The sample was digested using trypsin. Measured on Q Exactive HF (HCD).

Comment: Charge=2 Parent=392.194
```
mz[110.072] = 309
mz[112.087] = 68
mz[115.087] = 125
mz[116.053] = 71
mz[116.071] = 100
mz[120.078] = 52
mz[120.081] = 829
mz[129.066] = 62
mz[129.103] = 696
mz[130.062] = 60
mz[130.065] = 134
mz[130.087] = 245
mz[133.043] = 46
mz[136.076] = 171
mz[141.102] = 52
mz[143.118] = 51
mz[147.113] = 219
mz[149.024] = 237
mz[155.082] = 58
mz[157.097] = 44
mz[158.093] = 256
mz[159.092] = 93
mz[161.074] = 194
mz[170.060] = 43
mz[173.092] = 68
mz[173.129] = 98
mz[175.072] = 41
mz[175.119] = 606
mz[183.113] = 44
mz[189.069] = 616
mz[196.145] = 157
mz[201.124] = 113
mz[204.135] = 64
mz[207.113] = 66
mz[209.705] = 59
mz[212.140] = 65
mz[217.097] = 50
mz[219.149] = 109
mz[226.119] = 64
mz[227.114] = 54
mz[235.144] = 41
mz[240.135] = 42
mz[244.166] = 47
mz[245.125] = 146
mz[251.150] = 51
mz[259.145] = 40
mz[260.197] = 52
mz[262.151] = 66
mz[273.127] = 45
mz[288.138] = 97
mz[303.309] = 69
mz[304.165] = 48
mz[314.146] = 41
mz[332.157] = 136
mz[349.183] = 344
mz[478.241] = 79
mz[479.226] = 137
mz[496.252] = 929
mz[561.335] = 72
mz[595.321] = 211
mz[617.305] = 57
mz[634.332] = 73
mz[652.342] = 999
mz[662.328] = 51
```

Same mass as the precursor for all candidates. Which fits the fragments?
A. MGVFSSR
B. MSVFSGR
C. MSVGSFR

A; MGVFSSR. Count of matched b and y ions: 8 for A, 2 for B and 2 for C.

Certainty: firm, 99%
Peak annotations:
immonium R-NH3	112.087
immonium F	120.081
int GV-CO	129.103
int GV	157.097
y1-NH3	158.093
a2	161.074
int SS	175.072
y1	175.119
b2	189.069
y2-NH3	245.125
y2	262.151
b3	288.138
int GVF	304.165
y3-NH3	332.157
y3	349.183
y4-H2O	478.241
y4-NH3	479.226
y4	496.252
y5	595.321
y6-H2O	634.332
y6	652.342